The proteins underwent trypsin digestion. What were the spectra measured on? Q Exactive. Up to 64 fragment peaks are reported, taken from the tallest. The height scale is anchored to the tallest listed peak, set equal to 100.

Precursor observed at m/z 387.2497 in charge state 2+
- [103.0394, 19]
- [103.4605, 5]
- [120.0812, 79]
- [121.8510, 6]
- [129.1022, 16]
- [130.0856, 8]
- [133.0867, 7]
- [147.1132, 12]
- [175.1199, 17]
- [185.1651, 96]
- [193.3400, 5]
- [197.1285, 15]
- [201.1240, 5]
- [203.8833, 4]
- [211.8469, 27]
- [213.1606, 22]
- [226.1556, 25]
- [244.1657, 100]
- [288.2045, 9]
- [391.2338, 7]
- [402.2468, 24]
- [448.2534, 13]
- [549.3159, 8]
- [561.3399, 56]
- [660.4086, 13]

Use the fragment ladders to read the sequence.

Neutral mass 772.485 Da (precursor m/z 387.2497, 2+).

The y ions, taken from the C-terminus, build up from water plus a proton (19.018):
y1 147.1132: +128.0954 = K
y2 244.1657: +97.0525 = P
y3 391.2338: +147.0681 = F
y4 448.2534: +57.0196 = G
y5 561.3399: +113.0865 = L/I
y6 660.4086: +99.0687 = V
MH+ - last y ion: 113.08 = L/I

The peptide that matches is IVLGFPK, with a calculated mass of 772.485 Da. Caveat: nothing in these steps tells L from I.

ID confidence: 0.99
Fragment matches: {"244.1657": "y2", "185.1651": "a2", "120.0812": "imm(F)", "561.3399": "y5", "226.1556": "y2-18", "213.1606": "b2", "129.1022": "y1-18", "448.2534": "y4", "660.4086": "y6", "147.1132": "y1", "130.0856": "y1-17", "391.2338": "y3"}